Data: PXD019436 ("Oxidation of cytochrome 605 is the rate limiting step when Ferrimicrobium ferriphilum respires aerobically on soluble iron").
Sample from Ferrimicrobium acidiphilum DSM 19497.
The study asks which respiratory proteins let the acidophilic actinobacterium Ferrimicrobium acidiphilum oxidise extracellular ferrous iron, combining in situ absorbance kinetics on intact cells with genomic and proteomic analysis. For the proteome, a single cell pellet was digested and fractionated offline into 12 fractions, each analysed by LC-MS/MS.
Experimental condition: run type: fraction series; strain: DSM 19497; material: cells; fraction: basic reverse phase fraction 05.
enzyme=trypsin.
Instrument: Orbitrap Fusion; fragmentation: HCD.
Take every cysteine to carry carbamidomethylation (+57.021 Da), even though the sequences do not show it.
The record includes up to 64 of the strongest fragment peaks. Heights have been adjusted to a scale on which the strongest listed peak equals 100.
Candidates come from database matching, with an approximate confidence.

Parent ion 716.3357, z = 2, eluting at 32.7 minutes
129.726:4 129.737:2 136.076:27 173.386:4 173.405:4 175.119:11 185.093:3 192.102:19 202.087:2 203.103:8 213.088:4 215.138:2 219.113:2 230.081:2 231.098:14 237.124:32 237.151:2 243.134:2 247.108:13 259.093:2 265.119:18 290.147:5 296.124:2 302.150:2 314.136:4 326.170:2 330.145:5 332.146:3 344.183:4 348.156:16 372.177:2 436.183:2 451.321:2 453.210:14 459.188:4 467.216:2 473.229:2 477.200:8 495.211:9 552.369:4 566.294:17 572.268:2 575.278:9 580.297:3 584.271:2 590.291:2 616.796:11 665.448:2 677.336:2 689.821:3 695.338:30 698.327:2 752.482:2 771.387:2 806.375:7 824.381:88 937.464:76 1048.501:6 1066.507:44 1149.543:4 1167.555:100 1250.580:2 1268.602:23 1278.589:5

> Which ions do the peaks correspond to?
175.119  y1
290.147  y2
453.210  y3
566.294  y4
695.338  y5
824.381  y6
937.464  y7
1066.507  y8
1167.555  y9
1268.602  y10
265.119  b2
495.211  b4
436.183  y3-NH3
806.375  y6-H2O
1048.501  y8-H2O
1149.543  y9-H2O
575.278  y9-H2O(2+)
247.108  b2-H2O
348.156  b3-H2O
477.200  b4-H2O
237.124  a2
467.216  a4
185.093  int(TT-H2O)
203.103  int(TT)
213.088  int(TE-H2O)
215.138  int(EI-CO)
231.098  int(TE)
243.134  int(EI)
259.093  int(EE)
314.136  int(TTE-H2O)
326.170  int(TEI-H2O)
332.146  int(TTE)
344.183  int(TEI)
372.177  int(EIE)
136.076  imm(Y)

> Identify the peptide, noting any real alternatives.
- YTTEIEELYDR (99%)

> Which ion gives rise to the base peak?
m/z 1167.555 = y9; the last 9 residues (TEIEELYDR), charge 1+.

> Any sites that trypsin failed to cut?
There are none.

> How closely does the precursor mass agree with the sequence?
Taking 716.3355 as the calculated m/z, the error equals +0.2 ppm.

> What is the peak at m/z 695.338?
The peak at m/z 695.338 belongs to y5, i.e. the last 5 residues (ELYDR), charge 1+.